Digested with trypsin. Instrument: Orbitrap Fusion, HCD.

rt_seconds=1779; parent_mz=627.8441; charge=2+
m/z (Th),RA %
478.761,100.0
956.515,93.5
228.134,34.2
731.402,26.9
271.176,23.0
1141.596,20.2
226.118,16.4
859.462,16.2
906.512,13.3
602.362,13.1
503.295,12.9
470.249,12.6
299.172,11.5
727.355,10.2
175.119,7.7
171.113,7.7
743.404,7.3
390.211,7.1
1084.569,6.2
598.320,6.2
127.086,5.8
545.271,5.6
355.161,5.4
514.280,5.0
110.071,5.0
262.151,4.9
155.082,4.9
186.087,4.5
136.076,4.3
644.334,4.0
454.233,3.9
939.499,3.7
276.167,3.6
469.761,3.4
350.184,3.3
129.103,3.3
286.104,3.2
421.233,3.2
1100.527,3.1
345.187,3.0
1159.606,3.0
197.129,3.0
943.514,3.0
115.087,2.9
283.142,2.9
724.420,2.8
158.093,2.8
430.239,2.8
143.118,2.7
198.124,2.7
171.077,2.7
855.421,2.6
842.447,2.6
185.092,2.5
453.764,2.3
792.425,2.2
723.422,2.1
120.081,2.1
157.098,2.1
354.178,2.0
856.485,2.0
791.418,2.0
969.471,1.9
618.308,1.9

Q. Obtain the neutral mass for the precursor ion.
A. 1253.674 Da, i.e. (m/z − 1.00728) × 2.

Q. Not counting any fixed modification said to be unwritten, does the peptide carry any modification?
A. None.

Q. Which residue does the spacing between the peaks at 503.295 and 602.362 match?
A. The interval measures 99.067 and matches valine (V), residue mass 99.068.

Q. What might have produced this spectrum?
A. IGGAPQEVLQSR [99%]

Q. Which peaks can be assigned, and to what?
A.
143.12,a2
158.09,y1-NH3
171.11,b2
175.12,y1
186.09,internal GGA
198.12,internal PQ-CO
226.12,internal PQ
228.13,b3
262.15,y2
271.18,a4
283.14,internal GGAP
299.17,b4
354.18,internal GAPQ
355.16,internal PQE
390.21,y3
421.23,y7-H2O++
430.24,y7++
454.23,internal PQEV
469.76,y8-H2O++
470.25,y8-NH3++
478.76,y8++
503.30,y4
514.28,y9++
602.36,y5
731.40,y6
859.46,y7
956.52,y8
1084.57,y10
1141.60,y11

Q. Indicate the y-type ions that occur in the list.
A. y1, y2, y3, y4, y5, y6, y7, y8, y9, y10 and y11.